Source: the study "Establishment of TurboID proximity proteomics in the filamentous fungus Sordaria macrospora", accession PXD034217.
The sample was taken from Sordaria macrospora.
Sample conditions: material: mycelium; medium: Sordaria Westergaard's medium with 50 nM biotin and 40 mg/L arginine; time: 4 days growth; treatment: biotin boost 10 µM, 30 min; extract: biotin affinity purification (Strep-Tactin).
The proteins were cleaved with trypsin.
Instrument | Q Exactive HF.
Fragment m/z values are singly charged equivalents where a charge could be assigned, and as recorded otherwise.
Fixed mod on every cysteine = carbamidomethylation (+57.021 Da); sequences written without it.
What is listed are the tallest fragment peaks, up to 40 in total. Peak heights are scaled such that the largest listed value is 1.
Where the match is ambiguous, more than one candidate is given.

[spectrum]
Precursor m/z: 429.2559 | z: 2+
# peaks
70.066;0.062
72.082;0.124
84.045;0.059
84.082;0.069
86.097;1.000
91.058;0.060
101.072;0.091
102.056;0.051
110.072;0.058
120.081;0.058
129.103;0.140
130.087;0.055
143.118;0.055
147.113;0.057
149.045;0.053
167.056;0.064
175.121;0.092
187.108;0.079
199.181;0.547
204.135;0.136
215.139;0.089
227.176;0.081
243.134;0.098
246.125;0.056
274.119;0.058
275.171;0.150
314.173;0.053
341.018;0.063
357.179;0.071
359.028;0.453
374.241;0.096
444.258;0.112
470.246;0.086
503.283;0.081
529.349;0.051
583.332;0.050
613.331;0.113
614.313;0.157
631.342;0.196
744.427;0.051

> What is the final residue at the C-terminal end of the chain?
Lysine (K)

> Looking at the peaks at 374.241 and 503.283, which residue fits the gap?
gap=129.042; residue=glutamate (E); residue mass=129.043

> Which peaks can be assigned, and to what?
y1 147.11
y2 204.14
y3 275.17
y4 374.24
y5 503.28
y6 631.34
y7 744.43
b2 227.18
y1-H2O 129.10
y1-NH3 130.09
y2-NH3 187.11
y6-H2O 613.33
y6-NH3 614.31
a2 199.18
internal-QEV 357.18
imm. V 72.08
imm. E-H2O 84.05
imm. K-NH3 84.08
imm. L/I 86.10
imm. Q 101.07
imm. E 102.06

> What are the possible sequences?
LIQEVAGK
Confidence in the match: good, 90%

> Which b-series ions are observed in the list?
b2.

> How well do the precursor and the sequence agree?
That is an error of -5.3 ppm, since the calculated m/z is 429.2582.

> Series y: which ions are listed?
y1, y2, y3, y4, y5, y6 and y7.